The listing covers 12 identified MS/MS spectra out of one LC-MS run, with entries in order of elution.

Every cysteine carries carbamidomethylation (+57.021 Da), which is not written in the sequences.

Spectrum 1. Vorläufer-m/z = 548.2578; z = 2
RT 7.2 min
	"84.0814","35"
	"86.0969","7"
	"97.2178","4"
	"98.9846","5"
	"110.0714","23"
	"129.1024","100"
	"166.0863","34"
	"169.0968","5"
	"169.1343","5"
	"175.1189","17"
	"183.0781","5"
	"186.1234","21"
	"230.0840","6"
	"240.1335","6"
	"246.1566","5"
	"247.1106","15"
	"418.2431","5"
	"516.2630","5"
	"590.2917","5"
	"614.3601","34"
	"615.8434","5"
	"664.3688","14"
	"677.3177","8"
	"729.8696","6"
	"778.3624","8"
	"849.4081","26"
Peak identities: {"175.1189": "y1+", "246.1566": "y2+", "590.2917": "y6+", "677.3177": "y7+", "778.3624": "y8+", "849.4081": "y9+", "247.1106": "b2+", "516.2630": "prec-CH4SO++"}
Best match: VM(+15.99)ATSGASEAR
Probability: 0.99

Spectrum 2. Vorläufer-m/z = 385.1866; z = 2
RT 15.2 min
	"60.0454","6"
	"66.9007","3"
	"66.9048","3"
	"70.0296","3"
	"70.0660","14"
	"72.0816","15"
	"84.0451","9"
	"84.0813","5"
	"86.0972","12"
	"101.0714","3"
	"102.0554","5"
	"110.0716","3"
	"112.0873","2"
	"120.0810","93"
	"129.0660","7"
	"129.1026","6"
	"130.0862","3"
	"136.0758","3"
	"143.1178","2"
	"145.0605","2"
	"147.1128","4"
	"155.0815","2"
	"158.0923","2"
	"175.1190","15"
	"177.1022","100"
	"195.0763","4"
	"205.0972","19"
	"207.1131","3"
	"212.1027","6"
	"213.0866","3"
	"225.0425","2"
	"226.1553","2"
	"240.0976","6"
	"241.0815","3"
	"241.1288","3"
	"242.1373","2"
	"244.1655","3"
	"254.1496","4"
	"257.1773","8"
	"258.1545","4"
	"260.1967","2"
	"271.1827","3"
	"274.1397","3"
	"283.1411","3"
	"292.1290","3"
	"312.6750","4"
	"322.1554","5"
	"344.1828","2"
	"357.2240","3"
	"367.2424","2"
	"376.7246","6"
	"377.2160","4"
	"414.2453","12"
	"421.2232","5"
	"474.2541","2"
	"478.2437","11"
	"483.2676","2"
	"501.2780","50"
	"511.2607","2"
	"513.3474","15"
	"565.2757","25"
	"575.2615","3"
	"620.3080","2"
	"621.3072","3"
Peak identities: {"175.1190": "y1+", "322.1554": "y2+", "421.2232": "y3+", "478.2437": "y4+", "565.2757": "y5+", "283.1411": "y5++", "205.0972": "b2+", "292.1290": "b3+", "158.0923": "y1-NH3+", "258.1545": "y2-CH4SO+", "357.2240": "y3-CH4SO+", "414.2453": "y4-CH4SO+", "501.2780": "y5-CH4SO+", "274.1397": "y5-H2O++", "177.1022": "a2+", "145.0605": "int SG", "60.0454": "S immonium", "72.0816": "V immonium", "112.0873": "R-NH3 immonium", "120.0810": "F immonium"}
Best match: GFSGVM(+15.99)R
Probability: 0.99

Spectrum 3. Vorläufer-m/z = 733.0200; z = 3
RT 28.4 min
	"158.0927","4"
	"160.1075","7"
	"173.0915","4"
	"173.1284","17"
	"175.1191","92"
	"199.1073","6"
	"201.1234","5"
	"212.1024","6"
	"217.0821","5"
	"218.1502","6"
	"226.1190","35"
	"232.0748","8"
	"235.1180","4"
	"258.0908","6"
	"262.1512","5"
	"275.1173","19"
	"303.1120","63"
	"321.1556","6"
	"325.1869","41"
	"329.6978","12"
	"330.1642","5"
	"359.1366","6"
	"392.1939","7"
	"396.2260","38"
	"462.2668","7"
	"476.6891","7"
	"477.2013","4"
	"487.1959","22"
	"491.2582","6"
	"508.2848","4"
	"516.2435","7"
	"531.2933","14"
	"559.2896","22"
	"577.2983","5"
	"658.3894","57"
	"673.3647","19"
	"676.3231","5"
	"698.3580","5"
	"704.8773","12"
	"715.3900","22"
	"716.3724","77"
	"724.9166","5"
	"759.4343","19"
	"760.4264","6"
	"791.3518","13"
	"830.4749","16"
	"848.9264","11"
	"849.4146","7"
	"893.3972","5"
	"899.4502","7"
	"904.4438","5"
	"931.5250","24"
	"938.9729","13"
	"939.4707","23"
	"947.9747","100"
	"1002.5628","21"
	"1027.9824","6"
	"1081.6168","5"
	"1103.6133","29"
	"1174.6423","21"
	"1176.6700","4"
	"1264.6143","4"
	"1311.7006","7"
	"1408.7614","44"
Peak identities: {"175.1191": "y1+", "462.2668": "y4+", "658.3894": "y6+", "329.6978": "y6++", "759.4343": "y7+", "830.4749": "y8+", "931.5250": "y9+", "1002.5628": "y10+", "1103.6133": "y11+", "1174.6423": "y12+", "1311.7006": "y13+", "1408.7614": "y14+", "704.8773": "y14++", "848.9264": "y16++", "899.4502": "y17++", "947.9747": "y18++", "1027.9824": "y19++", "303.1120": "b3+", "158.0927": "y1-NH3+", "938.9729": "y18-H2O++", "939.4707": "y18-NH3++", "275.1173": "a3+", "173.0915": "int AT", "173.1284": "int VT-CO", "199.1073": "int PT", "201.1234": "int VT", "226.1190": "int QP", "232.0748": "int AC", "235.1180": "int PH", "258.0908": "int CP", "359.1366": "int CPT", "487.1959": "int PTCQ"}
Best match: AACPTCQPHATATATPVTSVR
Probability: 0.99

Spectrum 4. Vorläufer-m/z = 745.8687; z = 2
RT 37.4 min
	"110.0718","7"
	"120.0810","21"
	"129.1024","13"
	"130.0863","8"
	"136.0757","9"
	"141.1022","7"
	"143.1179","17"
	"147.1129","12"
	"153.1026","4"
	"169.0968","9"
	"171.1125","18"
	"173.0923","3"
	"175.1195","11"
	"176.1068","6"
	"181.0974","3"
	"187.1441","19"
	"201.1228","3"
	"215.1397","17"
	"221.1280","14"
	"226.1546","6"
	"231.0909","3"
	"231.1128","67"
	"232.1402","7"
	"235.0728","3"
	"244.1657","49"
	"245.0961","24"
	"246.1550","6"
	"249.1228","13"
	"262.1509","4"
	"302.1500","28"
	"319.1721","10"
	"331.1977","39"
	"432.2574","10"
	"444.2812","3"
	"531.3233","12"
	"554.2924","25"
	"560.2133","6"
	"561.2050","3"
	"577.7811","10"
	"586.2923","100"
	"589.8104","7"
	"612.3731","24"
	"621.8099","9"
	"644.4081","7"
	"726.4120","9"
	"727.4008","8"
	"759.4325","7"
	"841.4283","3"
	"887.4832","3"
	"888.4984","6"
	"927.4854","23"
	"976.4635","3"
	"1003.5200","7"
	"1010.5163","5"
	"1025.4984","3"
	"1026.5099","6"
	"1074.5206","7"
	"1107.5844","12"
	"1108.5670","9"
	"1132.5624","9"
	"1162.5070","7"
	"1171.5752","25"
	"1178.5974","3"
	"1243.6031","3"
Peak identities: {"147.1129": "y1+", "244.1657": "y2+", "331.1977": "y3+", "444.2812": "y4+", "612.3731": "y6+", "726.4120": "y7+", "927.4854": "y9+", "1074.5206": "y10+", "1171.5752": "y11+", "586.2923": "y11++", "621.8099": "y12++", "249.1228": "b2+", "129.1024": "y1-H2O+", "130.0863": "y1-NH3+", "226.1546": "y2-H2O+", "1107.5844": "y11-CH4SO+", "554.2924": "y11-CH4SO++", "577.7811": "y11-NH3++", "589.8104": "y12-CH4SO++", "231.1128": "b2-H2O+", "302.1500": "b3-H2O+", "221.1280": "a2+", "141.1022": "int AP-CO", "169.0968": "int AP", "173.0923": "int TA", "201.1228": "int LS", "235.0728": "int M(+15.99)S", "245.0961": "int PM(+15.99)", "560.2133": "int PM(+15.99)SNN", "120.0810": "F immonium"}
Best match: FTAPM(+15.99)SNNPALSPK
Probability: 0.99

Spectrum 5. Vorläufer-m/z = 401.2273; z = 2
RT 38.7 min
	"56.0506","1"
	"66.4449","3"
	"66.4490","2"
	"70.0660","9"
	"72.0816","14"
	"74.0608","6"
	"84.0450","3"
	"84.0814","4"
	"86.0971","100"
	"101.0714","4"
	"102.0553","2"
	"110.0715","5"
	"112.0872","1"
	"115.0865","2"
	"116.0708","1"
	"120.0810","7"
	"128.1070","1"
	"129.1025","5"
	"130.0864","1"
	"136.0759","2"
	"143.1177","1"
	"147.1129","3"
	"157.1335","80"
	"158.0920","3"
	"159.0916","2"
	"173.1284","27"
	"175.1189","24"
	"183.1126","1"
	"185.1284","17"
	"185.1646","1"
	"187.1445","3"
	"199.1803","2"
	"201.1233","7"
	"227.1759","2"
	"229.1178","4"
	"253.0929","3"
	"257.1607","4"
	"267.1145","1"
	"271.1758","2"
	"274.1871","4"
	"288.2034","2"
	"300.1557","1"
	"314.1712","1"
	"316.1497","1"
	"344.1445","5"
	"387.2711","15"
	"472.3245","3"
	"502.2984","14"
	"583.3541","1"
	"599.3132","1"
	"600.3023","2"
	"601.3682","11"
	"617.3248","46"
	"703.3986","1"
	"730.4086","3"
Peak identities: {"175.1189": "y1+", "274.1871": "y2+", "387.2711": "y3+", "502.2984": "y4+", "617.3248": "y5+", "730.4086": "y6+", "185.1284": "b2+", "300.1557": "b3+", "158.0920": "y1-NH3+", "257.1607": "y2-NH3+", "599.3132": "y5-H2O+", "600.3023": "y5-NH3+", "157.1335": "a2+", "201.1233": "int LD-CO", "229.1178": "int LD", "344.1445": "int LDD", "72.0816": "V immonium", "86.0971": "L/I immonium", "112.0872": "R-NH3 immonium"}
Best match: ALDDLVR
Probability: 0.99

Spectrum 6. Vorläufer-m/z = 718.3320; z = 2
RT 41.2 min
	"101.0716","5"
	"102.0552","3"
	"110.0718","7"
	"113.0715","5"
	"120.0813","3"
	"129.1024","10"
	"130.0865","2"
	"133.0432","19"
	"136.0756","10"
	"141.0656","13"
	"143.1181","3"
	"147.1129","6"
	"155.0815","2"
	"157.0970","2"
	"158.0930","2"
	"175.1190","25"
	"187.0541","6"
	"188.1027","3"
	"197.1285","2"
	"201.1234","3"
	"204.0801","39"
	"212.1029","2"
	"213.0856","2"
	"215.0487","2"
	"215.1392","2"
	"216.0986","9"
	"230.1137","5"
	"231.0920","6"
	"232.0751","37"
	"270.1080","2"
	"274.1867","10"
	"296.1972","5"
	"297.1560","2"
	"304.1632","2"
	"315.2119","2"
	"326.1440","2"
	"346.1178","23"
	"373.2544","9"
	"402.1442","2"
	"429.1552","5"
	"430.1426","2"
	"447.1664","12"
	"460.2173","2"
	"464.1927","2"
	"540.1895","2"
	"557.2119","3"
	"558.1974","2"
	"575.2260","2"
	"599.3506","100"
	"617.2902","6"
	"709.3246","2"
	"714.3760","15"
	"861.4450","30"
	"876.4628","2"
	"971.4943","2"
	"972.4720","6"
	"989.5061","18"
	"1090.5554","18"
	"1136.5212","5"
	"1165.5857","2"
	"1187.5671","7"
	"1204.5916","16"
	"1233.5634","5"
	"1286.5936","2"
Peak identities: {"175.1190": "y1+", "274.1867": "y2+", "373.2544": "y3+", "599.3506": "y5+", "714.3760": "y6+", "861.4450": "y7+", "989.5061": "y8+", "1090.5554": "y9+", "1204.5916": "y10+", "232.0751": "b2+", "346.1178": "b3+", "447.1664": "b4+", "575.2260": "b5+", "158.0930": "y1-NH3+", "971.4943": "y8-H2O+", "972.4720": "y8-NH3+", "1187.5671": "y10-NH3+", "429.1552": "b4-H2O+", "430.1426": "b4-NH3+", "557.2119": "b5-H2O+", "558.1974": "b5-NH3+", "133.0432": "a1+", "204.0801": "a2+", "709.3246": "prec-H2O++", "188.1027": "int NT-CO", "212.1029": "int TQ-H2O", "213.0856": "int DP", "216.0986": "int NT", "230.1137": "int TQ", "101.0716": "Q immonium", "102.0552": "E immonium", "120.0813": "F immonium"}
Best match: CANTQFDPEVVR
Probability: 0.90

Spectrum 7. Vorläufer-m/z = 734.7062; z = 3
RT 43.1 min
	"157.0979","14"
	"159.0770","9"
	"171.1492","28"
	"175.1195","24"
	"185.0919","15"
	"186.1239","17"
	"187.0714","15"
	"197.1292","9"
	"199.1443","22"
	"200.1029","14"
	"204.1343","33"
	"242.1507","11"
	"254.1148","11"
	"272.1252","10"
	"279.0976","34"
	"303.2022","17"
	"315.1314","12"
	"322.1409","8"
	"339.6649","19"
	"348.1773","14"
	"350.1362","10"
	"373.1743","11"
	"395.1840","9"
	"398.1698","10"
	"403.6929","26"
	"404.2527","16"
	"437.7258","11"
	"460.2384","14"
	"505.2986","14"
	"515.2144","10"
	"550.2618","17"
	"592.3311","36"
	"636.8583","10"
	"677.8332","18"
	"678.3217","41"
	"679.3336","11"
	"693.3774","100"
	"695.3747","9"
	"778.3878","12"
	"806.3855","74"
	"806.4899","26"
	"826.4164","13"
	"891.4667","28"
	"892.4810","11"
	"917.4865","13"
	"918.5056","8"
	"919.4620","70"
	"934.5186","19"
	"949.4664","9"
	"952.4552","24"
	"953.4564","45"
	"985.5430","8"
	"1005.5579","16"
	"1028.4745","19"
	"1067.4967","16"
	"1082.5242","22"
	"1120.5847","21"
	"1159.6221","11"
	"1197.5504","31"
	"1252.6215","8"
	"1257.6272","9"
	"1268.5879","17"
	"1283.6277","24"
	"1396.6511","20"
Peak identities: {"204.1343": "y2+", "303.2022": "y3+", "404.2527": "y4+", "505.2986": "y5+", "592.3311": "y6+", "693.3774": "y7+", "934.5186": "y9+", "1005.5579": "y10+", "1120.5847": "y11+", "550.2618": "b4+", "678.3217": "b5+", "339.6649": "b5++", "806.3855": "b6+", "403.6929": "b6++", "919.4620": "b7+", "460.2384": "b7++", "1082.5242": "b8+", "1197.5504": "b9+", "1268.5879": "b10+", "1396.6511": "b11+", "186.1239": "y2-H2O+", "917.4865": "y9-NH3+", "395.1840": "b6-NH3++", "778.3878": "a6+", "891.4667": "a7+", "157.0979": "int VG", "159.0770": "int DA-CO", "187.0714": "int DA", "200.1029": "int AQ", "242.1507": "int QI", "279.0976": "int YD", "315.1314": "int DAQ", "350.1362": "int YDA"}
Best match: YRTEQQIYDAQITSTTVGK
Probability: 0.99

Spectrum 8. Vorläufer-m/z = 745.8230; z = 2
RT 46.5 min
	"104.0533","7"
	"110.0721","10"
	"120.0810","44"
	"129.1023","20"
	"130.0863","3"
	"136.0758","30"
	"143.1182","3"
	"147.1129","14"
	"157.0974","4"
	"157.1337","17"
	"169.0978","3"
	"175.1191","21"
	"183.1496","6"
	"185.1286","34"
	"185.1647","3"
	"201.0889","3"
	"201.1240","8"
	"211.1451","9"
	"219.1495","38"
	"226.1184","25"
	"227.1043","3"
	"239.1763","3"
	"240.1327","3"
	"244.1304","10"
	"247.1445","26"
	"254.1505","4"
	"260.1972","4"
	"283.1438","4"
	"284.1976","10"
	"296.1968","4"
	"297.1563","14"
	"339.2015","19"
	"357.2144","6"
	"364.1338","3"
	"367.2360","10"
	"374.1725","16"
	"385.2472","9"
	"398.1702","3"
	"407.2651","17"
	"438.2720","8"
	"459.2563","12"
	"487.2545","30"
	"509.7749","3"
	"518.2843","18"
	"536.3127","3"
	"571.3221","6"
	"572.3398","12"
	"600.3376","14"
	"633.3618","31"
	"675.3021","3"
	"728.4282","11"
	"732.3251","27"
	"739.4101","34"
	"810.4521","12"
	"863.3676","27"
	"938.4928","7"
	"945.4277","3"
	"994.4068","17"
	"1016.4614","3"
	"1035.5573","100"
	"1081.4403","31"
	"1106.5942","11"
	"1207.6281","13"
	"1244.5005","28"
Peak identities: {"175.1191": "y1+", "675.3021": "y5+", "732.3251": "y6+", "863.3676": "y7+", "994.4068": "y8+", "1081.4403": "y9+", "1244.5005": "y10+", "247.1445": "b2+", "219.1495": "a2+", "398.1702": "int FYS", "104.0533": "M immonium", "120.0810": "F immonium", "136.0758": "Y immonium"}
Best match: VFYSMMGNEQER
Probability: 0.99
Probably mixed in: ALVTAPQAPAPEVAR (2+, m/z 745.92): b2+ 185.1286, b3+ 284.1976, b4+ 385.2472, y5+ 571.3221, y7+ 739.4101, y8+ 810.4521, y10+ 1035.5573, y11+ 1106.5942

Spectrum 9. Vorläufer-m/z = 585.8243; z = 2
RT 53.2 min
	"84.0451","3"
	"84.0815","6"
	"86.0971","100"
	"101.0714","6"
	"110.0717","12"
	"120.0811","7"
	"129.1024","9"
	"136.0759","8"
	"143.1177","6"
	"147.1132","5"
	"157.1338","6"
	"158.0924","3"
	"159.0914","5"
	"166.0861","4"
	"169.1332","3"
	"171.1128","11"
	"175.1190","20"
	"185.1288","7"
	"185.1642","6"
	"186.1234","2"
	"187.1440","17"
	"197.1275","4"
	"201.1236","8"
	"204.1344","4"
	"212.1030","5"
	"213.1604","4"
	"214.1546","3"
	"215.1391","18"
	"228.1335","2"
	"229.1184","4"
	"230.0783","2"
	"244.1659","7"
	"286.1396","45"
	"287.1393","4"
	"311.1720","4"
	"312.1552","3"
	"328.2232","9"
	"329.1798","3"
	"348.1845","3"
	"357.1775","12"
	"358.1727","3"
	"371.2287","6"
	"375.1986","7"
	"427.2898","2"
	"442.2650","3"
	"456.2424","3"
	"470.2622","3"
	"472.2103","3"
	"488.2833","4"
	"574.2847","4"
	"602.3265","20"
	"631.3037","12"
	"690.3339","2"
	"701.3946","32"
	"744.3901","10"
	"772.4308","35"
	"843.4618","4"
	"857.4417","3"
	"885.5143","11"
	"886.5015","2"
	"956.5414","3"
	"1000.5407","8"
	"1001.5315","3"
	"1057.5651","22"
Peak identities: {"175.1190": "y1+", "375.1986": "y3+", "488.2833": "y4+", "602.3265": "y5+", "701.3946": "y6+", "772.4308": "y7+", "885.5143": "y8+", "1000.5407": "y9+", "1057.5651": "y10+", "171.1128": "b2+", "286.1396": "b3+", "470.2622": "b5+", "158.0924": "y1-NH3+", "358.1727": "y3-NH3+", "143.1177": "a2+", "442.2650": "a5+", "157.1338": "int LA-CO", "185.1288": "int LA", "201.1236": "int DL-CO", "228.1335": "int NI", "229.1184": "int DL", "357.1775": "int GDLA", "84.0451": "E-H2O immonium", "86.0971": "L/I immonium"}
Best match: IGDLAVNIAER
Probability: 0.90

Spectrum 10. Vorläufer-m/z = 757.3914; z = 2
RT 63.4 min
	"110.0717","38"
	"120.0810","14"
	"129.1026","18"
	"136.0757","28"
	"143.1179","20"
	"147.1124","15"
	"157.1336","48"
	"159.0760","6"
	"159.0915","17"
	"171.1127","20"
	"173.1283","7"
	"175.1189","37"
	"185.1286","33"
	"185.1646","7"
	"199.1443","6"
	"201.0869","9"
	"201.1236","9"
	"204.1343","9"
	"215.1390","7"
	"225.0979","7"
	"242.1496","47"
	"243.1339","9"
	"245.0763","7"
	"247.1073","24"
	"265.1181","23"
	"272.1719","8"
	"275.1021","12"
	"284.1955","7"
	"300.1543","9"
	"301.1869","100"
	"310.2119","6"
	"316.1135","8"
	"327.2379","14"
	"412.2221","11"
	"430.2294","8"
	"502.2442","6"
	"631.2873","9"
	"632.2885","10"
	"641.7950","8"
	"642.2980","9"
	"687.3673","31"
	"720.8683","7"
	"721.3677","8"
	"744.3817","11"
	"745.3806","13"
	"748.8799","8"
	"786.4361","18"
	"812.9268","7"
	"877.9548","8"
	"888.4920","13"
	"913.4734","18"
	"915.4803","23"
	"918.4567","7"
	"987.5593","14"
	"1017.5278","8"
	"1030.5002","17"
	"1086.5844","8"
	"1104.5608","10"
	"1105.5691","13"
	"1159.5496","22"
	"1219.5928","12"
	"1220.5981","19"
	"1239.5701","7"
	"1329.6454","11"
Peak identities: {"147.1124": "y1+", "204.1343": "y2+", "301.1869": "y3+", "430.2294": "y4+", "687.3673": "y7+", "786.4361": "y8+", "915.4803": "y9+", "1030.5002": "y10+", "1159.5496": "y11+", "1329.6454": "y13+", "185.1286": "b2+", "242.1496": "b3+", "129.1026": "y1-H2O+", "412.2221": "y4-H2O+", "157.1336": "a2+", "748.8799": "prec-NH3++", "143.1179": "int LG-CO", "171.1127": "int LG", "173.1283": "int SL-CO", "201.1236": "int SL", "215.1390": "int LE-CO", "243.1339": "int LE", "245.0763": "int ED", "284.1955": "int LGL", "300.1543": "int GLE"}
Best match: ALGLEDEVGSLEPGK
Probability: 0.99

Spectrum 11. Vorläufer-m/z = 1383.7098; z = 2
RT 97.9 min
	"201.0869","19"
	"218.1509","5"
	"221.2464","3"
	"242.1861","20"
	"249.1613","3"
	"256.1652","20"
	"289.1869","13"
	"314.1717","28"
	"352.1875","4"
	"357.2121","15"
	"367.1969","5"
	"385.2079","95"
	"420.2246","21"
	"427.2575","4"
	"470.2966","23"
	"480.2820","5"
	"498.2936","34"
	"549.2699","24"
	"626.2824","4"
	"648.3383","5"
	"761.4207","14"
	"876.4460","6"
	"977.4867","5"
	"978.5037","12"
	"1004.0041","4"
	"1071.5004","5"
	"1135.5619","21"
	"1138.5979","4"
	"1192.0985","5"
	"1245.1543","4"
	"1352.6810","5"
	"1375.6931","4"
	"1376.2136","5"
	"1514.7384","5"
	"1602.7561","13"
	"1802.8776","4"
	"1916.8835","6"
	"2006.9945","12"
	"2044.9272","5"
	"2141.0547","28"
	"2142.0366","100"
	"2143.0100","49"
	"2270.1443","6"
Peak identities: {"218.1509": "y2+", "289.1869": "y3+", "420.2246": "y4+", "549.2699": "y5+", "648.3383": "y6+", "761.4207": "y7+", "876.4460": "y8+", "977.4867": "y9+", "1602.7561": "y14+", "2141.0547": "y19+", "256.1652": "b3+", "385.2079": "b4+", "498.2936": "b5+", "367.1969": "b4-H2O+", "480.2820": "b5-H2O+", "357.2121": "a4+", "470.2966": "a5+", "201.0869": "int AE", "242.1861": "int IK", "314.1717": "int LAE", "427.2575": "int LAEI"}
Best match: ALAEIKPQNAQGEYYLTDLVEMAAK
Probability: 0.99

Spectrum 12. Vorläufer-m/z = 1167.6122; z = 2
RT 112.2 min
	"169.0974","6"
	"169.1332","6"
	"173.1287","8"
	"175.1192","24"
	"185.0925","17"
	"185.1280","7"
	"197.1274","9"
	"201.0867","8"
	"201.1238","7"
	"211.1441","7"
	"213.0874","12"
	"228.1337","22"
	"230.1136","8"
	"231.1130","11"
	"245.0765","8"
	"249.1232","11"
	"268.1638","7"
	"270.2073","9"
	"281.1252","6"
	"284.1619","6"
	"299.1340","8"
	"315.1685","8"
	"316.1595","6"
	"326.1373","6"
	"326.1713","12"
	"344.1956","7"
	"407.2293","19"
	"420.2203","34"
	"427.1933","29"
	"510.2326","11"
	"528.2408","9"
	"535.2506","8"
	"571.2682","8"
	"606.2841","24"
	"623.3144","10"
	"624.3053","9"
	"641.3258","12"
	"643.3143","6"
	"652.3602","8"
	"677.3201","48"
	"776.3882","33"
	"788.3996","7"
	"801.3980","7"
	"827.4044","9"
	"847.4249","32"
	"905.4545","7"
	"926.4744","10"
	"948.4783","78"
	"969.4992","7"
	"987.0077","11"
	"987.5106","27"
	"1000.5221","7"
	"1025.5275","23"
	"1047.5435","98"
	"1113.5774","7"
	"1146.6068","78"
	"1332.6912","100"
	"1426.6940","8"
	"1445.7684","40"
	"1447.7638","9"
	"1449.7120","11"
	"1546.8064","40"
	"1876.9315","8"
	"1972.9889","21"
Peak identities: {"175.1192": "y1+", "420.2203": "y4+", "535.2506": "y5+", "606.2841": "y6+", "677.3201": "y7+", "776.3882": "y8+", "847.4249": "y9+", "948.4783": "y10+", "1047.5435": "y11+", "1146.6068": "y12+", "1332.6912": "y13+", "1445.7684": "y14+", "1546.8064": "y15+", "1972.9889": "y19+", "987.0077": "y19++", "249.1232": "b2+", "788.3996": "b7+", "231.1130": "b2-H2O+", "344.1956": "b3-H2O+", "643.3143": "b6-NH3+", "173.1287": "int VT-CO", "185.0925": "int PS", "201.1238": "int VT", "211.1441": "int LP", "230.1136": "int QT", "281.1252": "int PSN-H2O", "299.1340": "int PSN", "427.1933": "int PSNQ", "528.2408": "int PSNQT", "641.3258": "int PSNQTL"}
Best match: FTLPSNQTLWVVTAVAADTSGR
Probability: 0.99

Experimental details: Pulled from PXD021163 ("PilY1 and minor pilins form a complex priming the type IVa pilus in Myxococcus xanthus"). The sample under study is from Myxococcus xanthus DK 1622. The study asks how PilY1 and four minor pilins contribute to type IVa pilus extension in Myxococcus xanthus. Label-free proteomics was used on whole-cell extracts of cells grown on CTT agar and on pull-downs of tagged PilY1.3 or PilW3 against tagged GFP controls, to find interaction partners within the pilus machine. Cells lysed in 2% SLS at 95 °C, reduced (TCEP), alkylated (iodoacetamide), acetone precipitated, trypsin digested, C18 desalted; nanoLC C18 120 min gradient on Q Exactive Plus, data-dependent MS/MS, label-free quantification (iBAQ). The sample: strain: DK1622 derivative. Proteolytic enzyme: trypsin.